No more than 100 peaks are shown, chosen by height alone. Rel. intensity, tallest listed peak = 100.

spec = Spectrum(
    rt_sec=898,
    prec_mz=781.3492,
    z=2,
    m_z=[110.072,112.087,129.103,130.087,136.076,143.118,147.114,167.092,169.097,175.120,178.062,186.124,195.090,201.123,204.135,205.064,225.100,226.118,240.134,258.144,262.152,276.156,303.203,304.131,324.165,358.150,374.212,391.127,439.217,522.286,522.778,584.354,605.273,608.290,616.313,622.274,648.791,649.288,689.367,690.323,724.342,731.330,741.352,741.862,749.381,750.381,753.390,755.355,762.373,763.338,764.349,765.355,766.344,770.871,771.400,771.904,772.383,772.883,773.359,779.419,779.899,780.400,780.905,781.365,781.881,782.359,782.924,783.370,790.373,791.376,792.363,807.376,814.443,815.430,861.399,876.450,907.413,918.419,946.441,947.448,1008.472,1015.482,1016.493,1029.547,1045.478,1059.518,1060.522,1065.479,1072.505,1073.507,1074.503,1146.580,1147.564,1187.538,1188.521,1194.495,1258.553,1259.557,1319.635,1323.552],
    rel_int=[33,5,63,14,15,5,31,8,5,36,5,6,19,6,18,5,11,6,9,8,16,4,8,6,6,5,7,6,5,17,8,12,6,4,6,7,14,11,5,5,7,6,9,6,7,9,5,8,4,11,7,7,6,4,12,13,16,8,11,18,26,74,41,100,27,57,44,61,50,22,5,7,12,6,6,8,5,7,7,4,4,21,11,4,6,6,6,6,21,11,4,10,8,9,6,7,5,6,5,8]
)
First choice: VGM(ox)ADGPGAPASGTDSR, very high, 99%
Theoretical neutral mass: 1560.6838 Da
Error: +0.0 ppm
Explained intensity: 25%
Backbone bonds with an ion: 10 of 16
Residues the ladder does not order: V1-M3, P10-A11, S12-D15
Annotated peaks: {"112.09": "R-NH3 immonium", "129.10": "a2", "175.12": "y1", "226.12": "internal-PGA", "240.13": "b3-CH4SO", "262.15": "y2", "304.13": "b3", "391.13": "internal-GM(ox)AD", "622.27": "y6", "773.36": "y8-NH3", "790.37": "y8", "791.38": "y8 iso1", "861.40": "y9", "918.42": "y10", "1015.48": "y11", "1016.49": "y11 iso1", "1072.51": "y12", "1073.51": "y12 iso1", "1074.50": "y12 iso2", "1187.54": "y13", "1258.55": "y14", "1259.56": "y14 iso1"}

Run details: Proteins were proteolysed with trypsin. Spectra were acquired by HCD fragmentation.